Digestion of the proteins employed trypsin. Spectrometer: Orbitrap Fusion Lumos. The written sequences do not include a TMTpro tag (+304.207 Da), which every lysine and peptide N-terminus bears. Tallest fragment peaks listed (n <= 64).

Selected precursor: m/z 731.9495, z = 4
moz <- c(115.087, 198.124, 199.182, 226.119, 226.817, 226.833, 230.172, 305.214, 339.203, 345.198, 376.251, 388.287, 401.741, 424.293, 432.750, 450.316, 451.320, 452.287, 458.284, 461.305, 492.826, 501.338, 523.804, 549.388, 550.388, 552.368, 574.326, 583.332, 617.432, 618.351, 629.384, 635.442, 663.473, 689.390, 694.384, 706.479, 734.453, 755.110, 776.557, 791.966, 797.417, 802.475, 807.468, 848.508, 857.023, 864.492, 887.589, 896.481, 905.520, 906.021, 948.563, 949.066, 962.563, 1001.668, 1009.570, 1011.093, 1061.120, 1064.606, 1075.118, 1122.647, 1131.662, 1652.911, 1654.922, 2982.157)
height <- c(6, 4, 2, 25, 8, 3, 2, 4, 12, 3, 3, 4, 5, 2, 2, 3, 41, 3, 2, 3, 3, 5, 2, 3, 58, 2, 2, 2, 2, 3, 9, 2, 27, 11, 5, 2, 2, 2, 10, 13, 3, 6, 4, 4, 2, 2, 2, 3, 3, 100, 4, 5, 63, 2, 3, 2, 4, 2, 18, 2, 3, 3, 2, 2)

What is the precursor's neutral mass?
Taking the proton mass 1.00728 off the m/z and then multiplying by 4 gives 2923.769 Da.

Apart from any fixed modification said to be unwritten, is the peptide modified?
Modifications to report: none.

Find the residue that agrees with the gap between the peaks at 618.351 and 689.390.
Observed difference: 71.039. Matching residue: alanine (A). Residue mass: 71.037.

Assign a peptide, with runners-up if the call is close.
AGGAGALLVSRPLDIDLPQLIVK
Posterior probability: 99%

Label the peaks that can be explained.
internal PQ-CO (198.124), internal PQ (226.119), whole tag (305.214), internal LPQ (339.203), b1 (376.251), y1 (451.320), internal LPQL (452.287), y6-NH3^2 (492.826), y6^2 (501.338), y2 (550.388), b5 (618.351), b11^2 (629.384), y3 (663.473), b6 (689.390), b13^2 (734.453), y4 (776.557), b14^2 (791.966), b7 (802.475), b15^2 (848.508), y5-NH3 (887.589), b16^2 (906.021), b17^2 (962.563), y6 (1001.668), b18^2 (1011.093), b19^2 (1075.118), b20-H2O^2 (1122.647), b20^2 (1131.662)

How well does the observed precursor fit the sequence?
The computed m/z is 731.9503; the error is therefore -1.0 ppm.

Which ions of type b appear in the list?
b1, b5, b6, b7, b11, b13, b14, b15, b16, b17, b18, b19 and b20.

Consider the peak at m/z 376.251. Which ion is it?
Peak m/z 376.251 -> b1: the first residue (A), charge 1+.

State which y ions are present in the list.
y1, y2, y3, y4 and y6.